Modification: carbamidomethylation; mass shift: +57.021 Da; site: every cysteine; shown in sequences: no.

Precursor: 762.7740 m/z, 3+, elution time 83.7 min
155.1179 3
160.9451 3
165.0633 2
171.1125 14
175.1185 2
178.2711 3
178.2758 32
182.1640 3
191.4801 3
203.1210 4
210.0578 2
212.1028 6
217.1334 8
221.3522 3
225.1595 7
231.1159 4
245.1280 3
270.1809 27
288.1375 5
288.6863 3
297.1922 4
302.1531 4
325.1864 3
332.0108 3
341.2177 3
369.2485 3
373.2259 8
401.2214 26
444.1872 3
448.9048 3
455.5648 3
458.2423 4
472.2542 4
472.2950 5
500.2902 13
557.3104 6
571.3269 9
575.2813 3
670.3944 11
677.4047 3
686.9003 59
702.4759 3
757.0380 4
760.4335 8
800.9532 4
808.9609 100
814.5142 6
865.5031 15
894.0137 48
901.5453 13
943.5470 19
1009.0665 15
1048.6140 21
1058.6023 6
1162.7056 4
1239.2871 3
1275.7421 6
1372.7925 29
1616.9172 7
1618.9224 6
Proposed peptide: AVVMVGLPFPNIFSGELIVKR
Certainty: near certain, 99%
Elemental formula: C108H176N26O26S
Theoretical neutral mass: 2285.2970 Da
Intensity explained: 79%
Backbone bonds with an ion: 13 of 20
From protein: ATP-dependent DNA helicase CHL1 (CHL1, P22516)
Species: Saccharomyces cerevisiae
Precursor neutral mass: 2285.300 Da
Interpreted peaks:
175.12	y1
814.51	y7
901.55	y8
1048.61	y9
1275.74	y11
1372.79	y12
686.90	y12(2+)
760.43	y13(2+)
1616.92	y14
808.96	y14(2+)
865.50	y15(2+)
894.01	y16(2+)
943.55	y17(2+)
1009.07	y18(2+)
1058.60	y19(2+)
171.11	b2
270.18	b3
401.22	b4
500.29	b5
557.31	b6
670.39	b7
373.23	a4
472.30	a5
203.12	internal VM-28
212.10	internal PN
217.13	internal PF-28
231.12	internal VM
245.13	internal PF
288.14	internal MVG
325.19	internal PNI
472.25	internal FPNI

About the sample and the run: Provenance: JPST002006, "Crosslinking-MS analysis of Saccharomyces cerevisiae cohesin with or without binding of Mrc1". Source species: Saccharomyces cerevisiae. Recorded for this sample: material: purified proteins (cohesin, Tof1-Csm3, Chl1); treatment: with Mrc1; extract: size exclusion chromatography crosslink enrichment; fraction: SEC fraction 7. Proteins were proteolysed with trypsin. The instrument used was Orbitrap Fusion Lumos.